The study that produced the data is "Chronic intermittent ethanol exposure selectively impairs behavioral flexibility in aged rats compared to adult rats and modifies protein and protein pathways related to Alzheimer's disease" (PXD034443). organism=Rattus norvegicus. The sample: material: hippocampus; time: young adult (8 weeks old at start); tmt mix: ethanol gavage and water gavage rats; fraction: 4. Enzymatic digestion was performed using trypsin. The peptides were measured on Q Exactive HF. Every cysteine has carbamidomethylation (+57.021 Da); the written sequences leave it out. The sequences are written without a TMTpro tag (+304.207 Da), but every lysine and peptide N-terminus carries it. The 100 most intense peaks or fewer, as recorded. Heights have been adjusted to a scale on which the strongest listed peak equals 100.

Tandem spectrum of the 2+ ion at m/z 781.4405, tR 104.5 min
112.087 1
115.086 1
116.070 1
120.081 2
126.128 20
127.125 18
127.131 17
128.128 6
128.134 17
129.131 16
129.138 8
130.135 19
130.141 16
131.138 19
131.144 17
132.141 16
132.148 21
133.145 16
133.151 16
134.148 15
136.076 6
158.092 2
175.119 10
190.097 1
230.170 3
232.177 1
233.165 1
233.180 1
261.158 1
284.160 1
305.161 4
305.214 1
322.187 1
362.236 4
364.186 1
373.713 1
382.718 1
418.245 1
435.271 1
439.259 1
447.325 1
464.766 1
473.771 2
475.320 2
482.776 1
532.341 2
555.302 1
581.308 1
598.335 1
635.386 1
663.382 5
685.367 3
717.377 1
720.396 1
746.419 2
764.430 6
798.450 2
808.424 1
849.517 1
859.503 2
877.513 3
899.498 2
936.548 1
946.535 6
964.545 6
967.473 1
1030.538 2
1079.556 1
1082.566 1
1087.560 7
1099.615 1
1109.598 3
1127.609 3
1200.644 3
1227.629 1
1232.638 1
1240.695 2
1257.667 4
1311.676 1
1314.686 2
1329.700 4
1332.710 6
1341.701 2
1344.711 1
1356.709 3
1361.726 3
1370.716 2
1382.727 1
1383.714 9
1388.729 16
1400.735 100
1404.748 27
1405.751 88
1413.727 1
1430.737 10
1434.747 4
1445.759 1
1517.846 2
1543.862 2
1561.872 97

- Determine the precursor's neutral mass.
  1560.866 Da; that is (m/z − 1.00728) times 2.

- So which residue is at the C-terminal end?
  R = arginine.

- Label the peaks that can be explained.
  175.119 (y1 +R), 322.187 (y2 +F), 435.271 (y3 +L), 598.335 (y4 +Y), 685.367 (y5 +S), 798.450 (y6 +L), 899.498 (y7 +T), 1030.538 (y8 +M), 1087.560 (y9 +G), 1200.644 (y10 +L), 362.236 (b1 +G), 475.320 (b2 +L), 532.341 (b3 +G), 663.382 (b4 +M), 764.430 (b5 +T), 877.513 (b6 +L), 964.545 (b7 +S), 1127.609 (b8 +Y), 1240.695 (b9 +L), 158.092 (y1-NH3), 305.161 (y2-NH3), 418.245 (y3-NH3), 581.308 (y4-NH3), 746.419 (b5-H2O), 859.503 (b6-H2O), 946.535 (b7-H2O), 1109.598 (b8-H2O), 447.325 (a2), 635.386 (a4), 849.517 (a6), 936.548 (a7), 1099.615 (a8), 1561.872 (p), 112.087 (immonium R-NH3), 120.081 (immonium F), 136.076 (immonium Y), 305.214 (tag ion), 126.128 (reporter ion), 127.125 (reporter ion), 127.131 (reporter ion), 128.128 (reporter ion), 128.134 (reporter ion), 129.131 (reporter ion), 129.138 (reporter ion), 130.135 (reporter ion), 130.141 (reporter ion), 131.138 (reporter ion), 131.144 (reporter ion), 132.141 (reporter ion), 132.148 (reporter ion), 133.145 (reporter ion), 133.151 (reporter ion), 134.148 (reporter ion)

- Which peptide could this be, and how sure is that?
  GLGMTLSYLFR - 99%

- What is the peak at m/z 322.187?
  The peak at m/z 322.187 is assigned to y2, which represents the last 2 residues (FR), charge 1+.

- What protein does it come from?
  NADH dehydrogenase [ubiquinone] iron-sulfur protein 8, mitochondrial (Ndufs8, A0A8I6AL00), residues 96 to 106.

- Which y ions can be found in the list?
  y1, y2, y3, y4, y5, y6, y7, y8, y9 and y10.